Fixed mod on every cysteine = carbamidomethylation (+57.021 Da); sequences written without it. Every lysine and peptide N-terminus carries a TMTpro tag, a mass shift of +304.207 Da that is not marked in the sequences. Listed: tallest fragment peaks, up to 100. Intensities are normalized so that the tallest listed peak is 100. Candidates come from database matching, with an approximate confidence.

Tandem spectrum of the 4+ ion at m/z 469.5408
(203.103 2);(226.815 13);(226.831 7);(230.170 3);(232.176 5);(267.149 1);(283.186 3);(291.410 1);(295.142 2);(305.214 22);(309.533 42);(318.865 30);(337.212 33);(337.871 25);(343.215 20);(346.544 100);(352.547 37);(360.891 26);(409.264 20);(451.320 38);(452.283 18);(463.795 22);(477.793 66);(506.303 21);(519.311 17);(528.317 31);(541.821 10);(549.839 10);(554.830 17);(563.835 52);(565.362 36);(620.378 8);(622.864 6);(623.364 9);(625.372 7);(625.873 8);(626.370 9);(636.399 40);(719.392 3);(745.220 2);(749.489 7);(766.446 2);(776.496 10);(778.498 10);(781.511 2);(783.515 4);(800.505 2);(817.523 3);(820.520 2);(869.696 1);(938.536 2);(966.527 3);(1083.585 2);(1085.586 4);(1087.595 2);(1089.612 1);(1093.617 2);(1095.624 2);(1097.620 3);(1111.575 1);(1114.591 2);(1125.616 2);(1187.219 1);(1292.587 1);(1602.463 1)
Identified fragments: y_1 +K 451.320, y_2 +N 565.362, y_2++ 283.186, y_3 +A 636.399, y_4 +I 749.489, y_5 +A 820.520, y_9++ 622.864, b_5 817.523, b_5++ 409.264, b_6++ +H 477.793, b_6+++ 318.865, b_7++ +T 528.317, b_7+++ 352.547, b_8++ +A 563.835, b_9++ +I 620.378, y_6-H2O++ 452.283, b_7-H2O++ 519.311, b_8-H2O++ 554.830, intact tag 305.214
Possible identities:
* RLGVSHTAIANK - 0.99
PTMs: only the fixed ones | Formula: C70[13C]14H145N21[15N]4O22 | Cleavages seen: 8 of 11 | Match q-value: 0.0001 | Measured neutral mass: 1874.134 Da | Order not shown by the fragments: R1-G3, V4-S5

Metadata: The proteins had been digested by trypsin. Measurements were performed with Orbitrap Fusion Lumos as the instrument.